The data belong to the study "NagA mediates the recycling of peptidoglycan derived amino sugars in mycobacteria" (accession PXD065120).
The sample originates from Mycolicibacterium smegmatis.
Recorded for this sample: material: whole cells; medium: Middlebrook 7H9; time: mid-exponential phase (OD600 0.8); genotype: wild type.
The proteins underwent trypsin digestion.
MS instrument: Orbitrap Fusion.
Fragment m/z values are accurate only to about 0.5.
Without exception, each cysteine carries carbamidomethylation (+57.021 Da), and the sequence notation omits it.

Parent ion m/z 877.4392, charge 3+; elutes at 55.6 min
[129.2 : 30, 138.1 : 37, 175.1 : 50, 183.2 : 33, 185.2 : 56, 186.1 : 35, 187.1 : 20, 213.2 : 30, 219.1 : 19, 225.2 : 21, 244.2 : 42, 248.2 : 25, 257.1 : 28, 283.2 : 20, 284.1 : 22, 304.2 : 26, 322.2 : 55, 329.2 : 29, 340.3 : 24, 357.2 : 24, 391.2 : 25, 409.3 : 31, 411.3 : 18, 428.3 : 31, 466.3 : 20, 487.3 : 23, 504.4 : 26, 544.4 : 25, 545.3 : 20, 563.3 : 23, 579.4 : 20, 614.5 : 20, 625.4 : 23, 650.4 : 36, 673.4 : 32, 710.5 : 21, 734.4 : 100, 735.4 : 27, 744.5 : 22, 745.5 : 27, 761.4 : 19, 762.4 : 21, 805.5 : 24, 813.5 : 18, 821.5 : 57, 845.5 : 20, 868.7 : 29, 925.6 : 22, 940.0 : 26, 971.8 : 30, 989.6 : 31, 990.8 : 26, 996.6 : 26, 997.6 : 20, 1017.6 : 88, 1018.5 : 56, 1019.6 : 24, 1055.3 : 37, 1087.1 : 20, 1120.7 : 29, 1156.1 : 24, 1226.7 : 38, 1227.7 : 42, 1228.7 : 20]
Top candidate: ALHSIGAPLEPGQKDVPWPCNDTK
Certainty: 0.99
Backbone bonds with an ion: 11 of 23
From protein: Phosphoenolpyruvate carboxykinase [GTP] (pckG, A0QP32)
Organism: Mycolicibacterium smegmatis
Observed mass: 2629.296 Da
Ion assignments: y1-H2O at 129.2, b2 at 185.2, y2 at 248.2, b3-H2O at 304.2, b3 at 322.2, b4-H2O at 391.2, b4 at 409.3, b5-H2O at 504.4, b6 at 579.4, b7 at 650.4, y6 at 734.4, y6 iso1 at 735.4, y12++ at 744.5, y14++ at 821.5, b18-H2O++ at 940.0, b10 at 989.6, y8 at 1017.6, y8 iso1 at 1018.5, y19++ at 1055.3